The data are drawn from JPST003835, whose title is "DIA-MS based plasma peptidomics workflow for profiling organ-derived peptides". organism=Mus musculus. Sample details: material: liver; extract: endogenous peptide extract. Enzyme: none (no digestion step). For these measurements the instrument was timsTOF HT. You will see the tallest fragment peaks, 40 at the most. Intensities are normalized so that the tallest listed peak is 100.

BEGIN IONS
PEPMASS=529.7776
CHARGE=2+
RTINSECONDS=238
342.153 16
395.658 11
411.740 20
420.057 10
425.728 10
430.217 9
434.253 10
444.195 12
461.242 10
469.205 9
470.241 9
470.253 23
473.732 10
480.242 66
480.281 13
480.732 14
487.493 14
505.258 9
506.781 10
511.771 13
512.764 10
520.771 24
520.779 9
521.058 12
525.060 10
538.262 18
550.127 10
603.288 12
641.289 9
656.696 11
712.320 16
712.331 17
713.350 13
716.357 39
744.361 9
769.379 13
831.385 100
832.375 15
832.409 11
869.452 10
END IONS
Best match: VKDGPGGKEAT
Confidence in the match: almost certain, 99%
Alternative assignments: none
Molecular formula: C44H75N13O17
Precursor mass error: +0.2 ppm
Matched intensity: 42%
Bonds covered: 5 of 10
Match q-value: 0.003
Observed mass: 1057.541 Da
Interpreted peaks: 505.258 = y5, 716.357 = y8, 831.385 = y9, 480.242 = y10^2, 470.253 = b10^2, 425.728 = b9-H2O^2, 461.242 = b10-H2O^2, 520.771 = precursor-H2O^2